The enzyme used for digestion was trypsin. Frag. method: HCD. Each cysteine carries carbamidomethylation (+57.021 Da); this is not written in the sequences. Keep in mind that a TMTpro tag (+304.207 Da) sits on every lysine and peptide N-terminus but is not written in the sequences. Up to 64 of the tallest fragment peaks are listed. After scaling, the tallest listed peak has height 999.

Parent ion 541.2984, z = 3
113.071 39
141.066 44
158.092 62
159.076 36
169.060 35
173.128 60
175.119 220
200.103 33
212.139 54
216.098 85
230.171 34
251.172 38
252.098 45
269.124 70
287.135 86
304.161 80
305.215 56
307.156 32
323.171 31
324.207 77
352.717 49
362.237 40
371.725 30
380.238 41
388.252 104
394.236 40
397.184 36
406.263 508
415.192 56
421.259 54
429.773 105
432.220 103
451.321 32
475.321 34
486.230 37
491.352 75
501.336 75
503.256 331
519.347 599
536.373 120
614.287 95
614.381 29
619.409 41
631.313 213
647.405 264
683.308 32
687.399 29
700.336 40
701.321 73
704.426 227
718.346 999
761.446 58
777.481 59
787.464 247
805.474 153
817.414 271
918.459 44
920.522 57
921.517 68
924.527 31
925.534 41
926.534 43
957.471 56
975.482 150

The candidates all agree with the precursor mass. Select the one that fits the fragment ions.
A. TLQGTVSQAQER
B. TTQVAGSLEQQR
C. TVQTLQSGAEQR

Selected: A, TLQGTVSQAQER. Matches among the b and y ions: 14 for A, 4 for B and 4 for C.

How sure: 99%
Fragment assignments:
141.07: int(GT-H2O)
158.09: y1-NH3
159.08: int(GT)
175.12: y1
200.10: int(QA)
216.10: int(SQ)
287.14: y2-NH3
304.16: y2
305.22: cleaved tag
307.16: y5-H2O^2
406.26: b1
415.19: y3-NH3
432.22: y3
486.23: y4-NH3
491.35: a2
501.34: b2-H2O
503.26: y4
519.35: b2
614.29: y5-NH3
619.41: a3
631.31: y5
647.41: b3
687.40: b4-NH3
700.34: y6-H2O
701.32: y6-NH3
704.43: b4
718.35: y6
777.48: a5
787.46: b5-H2O
805.47: b5
817.41: y7
918.46: y8
957.47: y9-H2O
975.48: y9